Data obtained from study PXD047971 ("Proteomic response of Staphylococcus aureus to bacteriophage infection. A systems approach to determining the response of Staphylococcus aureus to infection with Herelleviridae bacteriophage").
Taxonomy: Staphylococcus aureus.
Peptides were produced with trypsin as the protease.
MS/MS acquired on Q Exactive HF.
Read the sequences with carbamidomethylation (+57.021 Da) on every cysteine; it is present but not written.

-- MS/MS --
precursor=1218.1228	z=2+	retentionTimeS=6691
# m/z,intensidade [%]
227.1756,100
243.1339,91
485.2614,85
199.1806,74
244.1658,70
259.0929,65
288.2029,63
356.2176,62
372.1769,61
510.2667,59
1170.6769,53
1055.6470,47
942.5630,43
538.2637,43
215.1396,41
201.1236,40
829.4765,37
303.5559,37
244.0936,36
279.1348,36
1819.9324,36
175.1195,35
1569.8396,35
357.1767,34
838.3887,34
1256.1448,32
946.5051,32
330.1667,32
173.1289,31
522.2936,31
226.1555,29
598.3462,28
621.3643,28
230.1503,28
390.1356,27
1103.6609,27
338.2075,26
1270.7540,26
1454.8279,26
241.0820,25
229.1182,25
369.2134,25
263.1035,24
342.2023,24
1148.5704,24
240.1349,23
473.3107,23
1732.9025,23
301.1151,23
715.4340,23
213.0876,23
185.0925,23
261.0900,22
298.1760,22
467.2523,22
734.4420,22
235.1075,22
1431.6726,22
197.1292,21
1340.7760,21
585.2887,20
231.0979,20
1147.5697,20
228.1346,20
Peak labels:
y2 +PK 244.1658
y4 +TK 473.3107
y6 +EL 715.4340
y7 +N 829.4765
y8 +L 942.5630
y9 +I 1055.6470
y10 +D 1170.6769
y12 +AV 1340.7760
y13 +N 1454.8279
y14 +D 1569.8396
y15 +Y 1732.9025
y16 +S 1819.9324
b2 +IL 227.1756
b3 +E 356.2176
b4 +E 485.2614
y2-H2O 226.1555
b3-H2O 338.2075
b4-H2O 467.2523
a2 199.1806
int(DNA) 301.1151
int(DIL) 342.2023
int(LNE) 357.1767
int(LEE) 372.1769
int(EEM) 390.1356
Suggested sequence: ILEEMSYDNAVDILNELTKPK
Estimated confidence: 99%
Modifications: none; Calculated monoisotopic mass: 2434.2301 Da; Share of listed intensity explained: 44%; Termini: one end was not made by the enzyme; Residues whose order the peaks leave open: A10-V11, E16-L17, T18-K19, P20-K21